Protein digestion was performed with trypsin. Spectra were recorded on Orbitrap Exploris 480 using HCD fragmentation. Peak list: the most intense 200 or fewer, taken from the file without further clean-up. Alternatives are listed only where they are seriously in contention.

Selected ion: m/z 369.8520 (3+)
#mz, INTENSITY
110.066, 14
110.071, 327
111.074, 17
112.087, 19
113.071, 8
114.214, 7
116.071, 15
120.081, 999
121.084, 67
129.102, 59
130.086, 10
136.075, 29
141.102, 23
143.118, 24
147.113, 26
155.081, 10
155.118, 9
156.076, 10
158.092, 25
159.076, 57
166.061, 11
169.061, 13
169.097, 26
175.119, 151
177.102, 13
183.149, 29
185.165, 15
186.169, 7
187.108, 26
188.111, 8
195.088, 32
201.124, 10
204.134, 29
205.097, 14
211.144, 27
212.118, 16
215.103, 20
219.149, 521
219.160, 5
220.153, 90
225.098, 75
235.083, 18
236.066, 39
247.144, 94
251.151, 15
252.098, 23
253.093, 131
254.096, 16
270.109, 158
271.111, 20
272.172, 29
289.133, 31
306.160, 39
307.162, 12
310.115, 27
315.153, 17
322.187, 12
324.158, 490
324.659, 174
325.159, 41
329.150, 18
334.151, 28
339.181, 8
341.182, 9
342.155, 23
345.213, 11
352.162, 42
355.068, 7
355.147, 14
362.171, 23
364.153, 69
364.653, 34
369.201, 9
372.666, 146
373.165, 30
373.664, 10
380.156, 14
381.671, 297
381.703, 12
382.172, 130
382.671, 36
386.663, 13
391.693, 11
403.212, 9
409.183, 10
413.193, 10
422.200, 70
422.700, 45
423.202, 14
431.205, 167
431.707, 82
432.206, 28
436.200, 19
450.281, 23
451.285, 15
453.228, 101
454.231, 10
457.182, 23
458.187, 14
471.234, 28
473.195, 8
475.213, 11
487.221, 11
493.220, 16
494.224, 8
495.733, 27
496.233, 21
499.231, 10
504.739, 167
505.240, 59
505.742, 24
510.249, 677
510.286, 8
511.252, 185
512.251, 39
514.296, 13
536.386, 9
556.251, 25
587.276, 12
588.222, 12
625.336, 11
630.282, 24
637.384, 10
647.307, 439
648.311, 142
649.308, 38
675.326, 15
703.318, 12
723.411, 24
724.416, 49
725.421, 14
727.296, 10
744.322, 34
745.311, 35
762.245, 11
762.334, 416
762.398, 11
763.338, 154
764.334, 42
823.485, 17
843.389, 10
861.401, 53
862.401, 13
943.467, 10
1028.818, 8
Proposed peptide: VFVDHGFMR
Certainty: 99%
Other possibilities: nothing close
PTMs: none; Elemental formula: C51H74N14O12S; Mass error: +0.9 ppm; Share of listed intensity explained: 83%; Bonds covered: 8 of 8; Termini: one end was not made by the enzyme
Annotation: H immonium 110.071 | H immonium isotope 111.074 | R-NH3 immonium 112.087 | F immonium 120.081 | F immonium isotope 121.084 | y(1)-NH3 158.092 | y(1) 175.119 | internal GF-CO 177.102 | internal VD-CO 187.108 | internal VD-CO isotope 188.111 | internal HG 195.088 | internal GF 205.097 | internal VD 215.103 | a(2) 219.149 | a(2) isotope 220.153 | internal DH-CO 225.098 | b(2) 247.144 | internal DH 253.093 | internal DH isotope 254.096 | y(2)-NH3 289.133 | y(2) 306.160 | y(2) isotope 307.162 | internal DHG 310.115 | y(5)++ 324.158 | y(5)++ isotope 324.659 | y(5)++ 2nd isotope 325.159 | internal HGF 342.155 | internal VDH 352.162 | internal FVD 362.171 | y(6)-H2O++ 372.666 | y(6)-H2O++ isotope 373.165 | y(6)-H2O++ 2nd isotope 373.664 | y(6)++ 381.671 | y(6)++ isotope 382.172 | y(6)++ 2nd isotope 382.671 | internal VDHG 409.183 | y(7)-H2O++ 422.200 | y(7)-H2O++ isotope 422.700 | y(7)-H2O++ 2nd isotope 423.202 | y(7)++ 431.205 | y(7)++ isotope 431.707 | y(7)++ 2nd isotope 432.206 | y(3)-NH3 436.200 | y(3) 453.228 | y(3) isotope 454.231 | internal DHGF 457.182 | internal DHGF isotope 458.187 | internal HGFM 473.195 | y(4)-NH3 493.220 | y(4)-NH3 isotope 494.224 | y(8)-H2O++ 495.733 | y(8)-H2O++ isotope 496.233 | internal FVDH 499.231 | y(8)++ 504.739 | y(8)++ isotope 505.240 | y(8)++ 2nd isotope 505.742 | y(4) 510.249 | y(4) isotope 511.252 | y(4) 2nd isotope 512.251 | y(5)-NH3 630.282 | y(5) 647.307 | y(5) isotope 648.311 | y(5) 2nd isotope 649.308 | y(6)-H2O 744.322 | y(6)-NH3 745.311 | y(6) 762.334 | y(6) isotope 763.338 | y(7)-H2O 843.389 | y(7) 861.401 | y(7) isotope 862.401